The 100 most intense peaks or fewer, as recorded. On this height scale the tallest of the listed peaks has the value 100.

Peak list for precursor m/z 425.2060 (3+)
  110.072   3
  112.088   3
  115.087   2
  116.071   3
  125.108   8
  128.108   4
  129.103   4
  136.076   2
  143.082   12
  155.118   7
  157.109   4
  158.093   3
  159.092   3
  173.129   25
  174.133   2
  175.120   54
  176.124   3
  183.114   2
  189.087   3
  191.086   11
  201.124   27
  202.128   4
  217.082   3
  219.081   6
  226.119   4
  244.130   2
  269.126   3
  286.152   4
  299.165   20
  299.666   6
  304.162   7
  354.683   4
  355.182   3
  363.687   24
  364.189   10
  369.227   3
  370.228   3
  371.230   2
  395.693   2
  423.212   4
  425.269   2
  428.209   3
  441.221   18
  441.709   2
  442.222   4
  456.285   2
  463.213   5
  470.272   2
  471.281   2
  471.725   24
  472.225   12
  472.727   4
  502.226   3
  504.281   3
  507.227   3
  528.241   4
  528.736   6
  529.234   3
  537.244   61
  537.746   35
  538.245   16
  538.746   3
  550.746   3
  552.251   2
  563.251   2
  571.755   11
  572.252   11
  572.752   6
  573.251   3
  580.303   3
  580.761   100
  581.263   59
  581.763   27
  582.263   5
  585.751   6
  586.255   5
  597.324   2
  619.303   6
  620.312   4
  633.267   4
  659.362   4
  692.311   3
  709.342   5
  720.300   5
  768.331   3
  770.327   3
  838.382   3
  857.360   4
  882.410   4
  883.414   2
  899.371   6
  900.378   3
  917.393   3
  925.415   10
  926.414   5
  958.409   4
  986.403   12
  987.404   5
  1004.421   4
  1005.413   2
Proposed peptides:
1. LSMSEERHER (prob. 99%)
Modifications: none; Monoisotopic mass: 1272.5881 Da; Share of listed intensity explained: 79%; Neutral mass: 1272.596 Da
Ions assigned: {"110.07": "immonium H", "112.09": "immonium R-NH3", "157.11": "y1-H2O", "158.09": "y1-NH3", "173.13": "a2", "174.13": "a2 M+1", "175.12": "y1", "176.12": "y1 M+1", "183.11": "b2-H2O", "189.09": "int SE-CO", "191.09": "int SM-CO", "201.12": "b2", "202.13": "b2 M+1", "217.08": "int SE", "219.08": "int SM", "286.15": "y2-H2O", "299.17": "y4^2", "299.67": "y4^2 M+1", "304.16": "y2", "354.68": "y5-H2O^2", "355.18": "y5-H2O^2 M+1", "363.69": "y5^2", "364.19": "y5^2 M+1", "423.21": "y3-H2O", "428.21": "y6^2", "441.22": "y3", "442.22": "y3 M+1", "463.21": "y7-NH3^2", "471.73": "y7^2", "472.23": "y7^2 M+1", "472.73": "y7^2 M+2", "502.23": "int SEER", "528.24": "y8-H2O^2", "528.74": "y8-NH3^2", "529.23": "y8-NH3^2 M+1", "537.24": "y8^2", "537.75": "y8^2 M+1", "538.25": "y8^2 M+2", "538.75": "y8^2 M+3", "552.25": "int EERH", "571.76": "y9-H2O^2", "572.25": "y9-NH3^2", "572.75": "y9-NH3^2 M+1", "573.25": "y9-NH3^2 M+2", "580.76": "y9^2", "581.26": "y9^2 M+1", "581.76": "y9^2 M+2", "582.26": "y9^2 M+3", "597.32": "y4", "709.34": "y5-NH3", "838.38": "y6-NH3", "925.42": "y7-NH3", "926.41": "y7-NH3 M+1"}

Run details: Species of origin: Homo sapiens. Fragmentation method: HCD.